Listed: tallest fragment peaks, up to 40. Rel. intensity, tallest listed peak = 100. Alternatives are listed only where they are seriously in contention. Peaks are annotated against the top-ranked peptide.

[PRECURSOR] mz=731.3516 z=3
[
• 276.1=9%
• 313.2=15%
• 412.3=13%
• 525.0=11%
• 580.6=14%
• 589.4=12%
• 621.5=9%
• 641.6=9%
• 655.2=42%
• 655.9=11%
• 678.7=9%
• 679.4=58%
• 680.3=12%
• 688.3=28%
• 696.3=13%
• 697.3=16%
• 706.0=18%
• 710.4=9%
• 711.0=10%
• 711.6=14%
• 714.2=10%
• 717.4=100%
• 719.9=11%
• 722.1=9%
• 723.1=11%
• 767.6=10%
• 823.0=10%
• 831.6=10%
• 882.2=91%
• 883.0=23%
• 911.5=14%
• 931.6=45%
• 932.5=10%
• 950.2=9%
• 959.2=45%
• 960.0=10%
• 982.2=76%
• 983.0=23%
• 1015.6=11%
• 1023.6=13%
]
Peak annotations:
mz,ion
276.1,y2+
911.5,y7+
525.0,y8++
589.4,y9++
767.6,y12++
831.6,y13++
882.2,y14++
931.6,y15++
621.5,y15+++
982.2,y16++
655.2,y16+++
688.3,y17+++
1015.6,b9+
641.6,b11++
706.0,b12++
959.2,b16++
1023.6,b17++
313.2,b3-H2O+
412.3,b4-H2O+
950.2,b16-H2O++
Leading candidate: (+43.01)-SVTVTQKVEEHEETFEEK
How sure: high
Modifications: carbamylation on the N-terminus | Chemical formula: C93H146N24O37 | Calculated monoisotopic mass: 2191.0281 Da | Matched intensity: 56% | Cleavages seen: 12 of 17 | Taxon: Mus musculus | Order not shown by the fragments: K7-E9, E13-E16

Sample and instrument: Derived from Mus musculus. Proteins were cut into peptides with trypsin. Instrument: Orbitrap Fusion ETD, CID. MS2 resolution: low (0.5 m/z tolerance).